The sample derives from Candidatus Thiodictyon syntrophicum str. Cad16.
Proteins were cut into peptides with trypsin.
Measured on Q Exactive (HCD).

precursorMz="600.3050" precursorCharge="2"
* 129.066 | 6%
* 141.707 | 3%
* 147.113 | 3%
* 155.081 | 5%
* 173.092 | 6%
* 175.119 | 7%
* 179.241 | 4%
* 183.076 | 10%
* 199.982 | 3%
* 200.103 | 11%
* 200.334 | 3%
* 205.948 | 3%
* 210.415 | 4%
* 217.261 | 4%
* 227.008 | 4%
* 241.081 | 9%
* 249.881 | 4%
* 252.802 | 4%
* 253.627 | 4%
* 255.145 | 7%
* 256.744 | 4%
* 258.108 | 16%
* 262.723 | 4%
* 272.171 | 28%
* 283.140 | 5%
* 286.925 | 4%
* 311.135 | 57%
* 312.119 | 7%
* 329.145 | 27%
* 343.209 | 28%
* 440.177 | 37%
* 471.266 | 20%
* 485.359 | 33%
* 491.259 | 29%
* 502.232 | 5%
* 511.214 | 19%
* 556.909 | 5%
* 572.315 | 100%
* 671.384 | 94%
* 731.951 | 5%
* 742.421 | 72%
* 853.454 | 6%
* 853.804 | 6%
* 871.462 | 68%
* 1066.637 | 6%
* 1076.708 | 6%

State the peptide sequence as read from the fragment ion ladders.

With a charge of 2+, the precursor at m/z 600.3050 amounts to 1198.595 Da as a neutral molecule.

y fragments, read from the C-terminus, starting with one water and one proton (19.018):
y1 175.119: +156.101 = R
y2 272.171: +97.052 = P
y3 343.209: +71.038 = A
y4 471.266: +128.057 = Q
y5 572.315: +101.049 = T
y6 671.384: +99.069 = V
y7 742.421: +71.037 = A
y8 871.462: +129.041 = E
From the last y ion up to MH+: 328.14 = an open gap

The steps fix [gap 328.14]EAVTQAPR, where a mass stands for residues that they leave open.

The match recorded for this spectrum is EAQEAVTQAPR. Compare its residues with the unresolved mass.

328.14 = EAQ (calculated 328.138)
Total: 1198.594 Da calculated, 1198.595 Da from the precursor.

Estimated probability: 99%
Peaks accounted for:
ion	m/z
a2	173.092
y1	175.119
b2-H2O	183.076
internal AQ	200.103
y2-NH3	255.145
internal QE	258.108
y2	272.171
b3-H2O	311.135
b3-NH3	312.119
b3	329.145
y3	343.209
b4-H2O	440.177
y4	471.266
y9-H2O^2	491.259
b5-H2O	511.214
y5	572.315
y6	671.384
y7	742.421
y8-H2O	853.454
y8	871.462